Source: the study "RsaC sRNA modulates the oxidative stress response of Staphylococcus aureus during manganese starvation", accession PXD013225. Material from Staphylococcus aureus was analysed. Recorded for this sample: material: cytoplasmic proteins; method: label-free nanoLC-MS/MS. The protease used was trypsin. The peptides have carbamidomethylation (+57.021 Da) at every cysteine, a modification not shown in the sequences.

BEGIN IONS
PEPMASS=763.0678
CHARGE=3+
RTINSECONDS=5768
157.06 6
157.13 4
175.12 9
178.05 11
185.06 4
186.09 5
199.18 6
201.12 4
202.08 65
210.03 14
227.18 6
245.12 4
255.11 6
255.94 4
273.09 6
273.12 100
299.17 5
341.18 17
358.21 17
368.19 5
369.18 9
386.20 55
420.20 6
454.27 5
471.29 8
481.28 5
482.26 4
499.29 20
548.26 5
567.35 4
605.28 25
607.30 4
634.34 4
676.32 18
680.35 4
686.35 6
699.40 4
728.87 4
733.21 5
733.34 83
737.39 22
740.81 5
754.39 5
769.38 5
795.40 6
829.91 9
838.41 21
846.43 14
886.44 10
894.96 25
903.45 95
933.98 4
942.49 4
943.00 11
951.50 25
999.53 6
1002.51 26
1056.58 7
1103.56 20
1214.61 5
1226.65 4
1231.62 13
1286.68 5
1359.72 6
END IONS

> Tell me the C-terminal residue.
Arginine [R].

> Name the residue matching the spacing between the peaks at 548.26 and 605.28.
Observed 57.02, residue mass 57.02, matched to glycine (G).

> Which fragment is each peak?
175.12 -> y1; 420.20 -> y3; 548.26 -> y4; 605.28 -> y5; 676.32 -> y6; 733.34 -> y7; 846.43 -> y8; 903.45 -> y9; 1002.51 -> y10; 1103.56 -> y11; 1231.62 -> y12; 1359.72 -> y13; 680.35 -> y13^2+; 737.39 -> y14^2+; 838.41 -> y16^2+; 894.96 -> y17^2+; 951.50 -> y18^2+; 202.08 -> b2; 273.12 -> b3; 386.20 -> b4; 499.29 -> b5; 699.40 -> b7; 1056.58 -> b10; 1214.61 -> y12-17; 607.30 -> y12-18^2+; 728.87 -> y14-17^2+; 829.91 -> y16-17^2+; 886.44 -> y17-17^2+; 942.49 -> y18-18^2+; 999.53 -> y19-17^2+; 185.06 -> b2-17; 255.11 -> b3-18; 368.19 -> b4-18; 369.18 -> b4-17; 481.28 -> b5-18; 482.26 -> b5-17; 634.34 -> b12-18^2+; 245.12 -> a3; 358.21 -> a4; 471.29 -> a5; 186.09 -> int NA; 199.18 -> int II-28; 201.12 -> int LS; 227.18 -> int II; 299.17 -> int NAI

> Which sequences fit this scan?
{"SNAIILSN[Deamidated]NKQTVGIGAGQMNR": "90%", "SNAIILSNN[Deamidated]KQTVGIGAGQMNR": "5%"}

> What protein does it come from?
Bifunctional purine biosynthesis protein PurH (purH, P67543), residues 395 to 416.

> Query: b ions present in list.
b2, b3, b4, b5, b7 and b10.

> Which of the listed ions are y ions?
y1, y3, y4, y5, y6, y7, y8, y9, y10, y11, y12, y13, y14, y16, y17 and y18.

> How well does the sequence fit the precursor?
We calculate m/z 763.0656, so the error is +2.9 ppm.